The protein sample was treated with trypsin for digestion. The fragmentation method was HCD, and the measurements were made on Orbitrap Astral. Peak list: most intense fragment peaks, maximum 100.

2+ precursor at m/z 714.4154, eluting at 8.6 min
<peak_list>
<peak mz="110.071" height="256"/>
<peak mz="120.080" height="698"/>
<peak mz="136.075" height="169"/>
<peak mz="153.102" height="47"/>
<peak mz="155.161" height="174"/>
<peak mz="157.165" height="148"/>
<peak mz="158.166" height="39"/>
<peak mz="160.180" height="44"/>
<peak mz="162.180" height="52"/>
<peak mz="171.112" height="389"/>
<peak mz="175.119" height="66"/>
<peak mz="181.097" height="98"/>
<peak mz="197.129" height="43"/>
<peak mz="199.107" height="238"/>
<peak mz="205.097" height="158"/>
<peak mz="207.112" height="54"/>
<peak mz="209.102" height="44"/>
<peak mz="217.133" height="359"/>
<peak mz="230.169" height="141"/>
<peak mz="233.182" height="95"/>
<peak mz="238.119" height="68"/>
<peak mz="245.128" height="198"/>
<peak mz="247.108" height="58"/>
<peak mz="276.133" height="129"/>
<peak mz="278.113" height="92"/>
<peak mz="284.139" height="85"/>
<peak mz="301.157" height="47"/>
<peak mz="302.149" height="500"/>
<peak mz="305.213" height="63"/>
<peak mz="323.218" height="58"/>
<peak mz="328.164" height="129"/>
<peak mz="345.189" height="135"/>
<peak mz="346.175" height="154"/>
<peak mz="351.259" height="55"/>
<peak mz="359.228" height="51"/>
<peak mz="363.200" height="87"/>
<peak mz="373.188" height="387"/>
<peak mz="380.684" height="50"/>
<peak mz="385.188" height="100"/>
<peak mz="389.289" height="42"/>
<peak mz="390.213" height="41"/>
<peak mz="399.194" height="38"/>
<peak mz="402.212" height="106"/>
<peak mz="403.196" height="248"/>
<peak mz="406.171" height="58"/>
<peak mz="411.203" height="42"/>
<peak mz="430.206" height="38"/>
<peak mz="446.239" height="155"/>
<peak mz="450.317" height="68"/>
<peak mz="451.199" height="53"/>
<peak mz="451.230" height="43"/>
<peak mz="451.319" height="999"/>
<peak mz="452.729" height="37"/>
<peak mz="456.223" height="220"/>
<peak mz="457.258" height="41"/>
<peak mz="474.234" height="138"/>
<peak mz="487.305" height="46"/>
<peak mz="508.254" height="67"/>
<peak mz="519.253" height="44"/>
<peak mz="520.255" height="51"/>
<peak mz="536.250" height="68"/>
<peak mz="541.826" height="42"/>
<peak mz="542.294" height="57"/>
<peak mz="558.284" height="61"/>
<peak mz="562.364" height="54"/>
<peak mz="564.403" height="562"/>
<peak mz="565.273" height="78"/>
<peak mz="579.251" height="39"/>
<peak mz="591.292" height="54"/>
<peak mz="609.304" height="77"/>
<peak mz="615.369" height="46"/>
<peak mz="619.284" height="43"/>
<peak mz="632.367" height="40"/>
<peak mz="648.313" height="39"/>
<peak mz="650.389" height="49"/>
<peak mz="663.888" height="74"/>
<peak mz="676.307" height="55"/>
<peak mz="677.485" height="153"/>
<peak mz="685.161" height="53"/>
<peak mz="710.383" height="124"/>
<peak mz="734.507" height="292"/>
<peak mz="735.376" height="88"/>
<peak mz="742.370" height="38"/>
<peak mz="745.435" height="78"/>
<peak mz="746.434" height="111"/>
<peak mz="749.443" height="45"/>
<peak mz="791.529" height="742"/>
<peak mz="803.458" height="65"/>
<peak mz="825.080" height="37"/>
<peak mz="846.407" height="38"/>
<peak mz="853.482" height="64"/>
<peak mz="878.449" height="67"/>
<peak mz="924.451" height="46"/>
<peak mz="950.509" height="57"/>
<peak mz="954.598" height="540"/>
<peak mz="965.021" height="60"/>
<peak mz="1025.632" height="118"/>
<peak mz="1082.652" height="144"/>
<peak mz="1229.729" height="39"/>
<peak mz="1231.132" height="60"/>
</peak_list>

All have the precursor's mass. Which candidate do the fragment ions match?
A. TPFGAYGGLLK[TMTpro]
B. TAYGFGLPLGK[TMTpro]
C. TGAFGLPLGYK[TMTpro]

A
Number of matched b and y ions: 16 for A, 2 for B and 2 for C.

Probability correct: 99%
Assignments: 451.319: y(1), 791.529: y(5), 120.080: immonium F, 564.403: y(2), 954.598: y(6), 302.149: PFG internal, 171.112: a(2), 373.188: PFGA internal, 217.133: PF-CO internal, 734.507: y(4), 403.196: b(4), 199.107: b(2), 456.223: b(5)-H2O, 245.128: PF internal, 136.075: immonium Y, 205.097: FG internal, 446.239: a(5), 346.175: b(3), 677.485: y(3), 1082.652: y(8), 474.234: b(5), 328.164: b(3)-H2O, 276.133: FGA internal, 1025.632: y(7), 385.188: b(4)-H2O, 181.097: b(2)-H2O, 278.113: YGG internal, 663.888: y(10)++, 536.250: PFGAY internal, 305.213: tag ion, 676.307: b(7)-H2O, 615.369: y(9)++, 619.284: b(6)-H2O, 541.826: y(8)++, 1229.729: y(9), 846.407: b(9)-H2O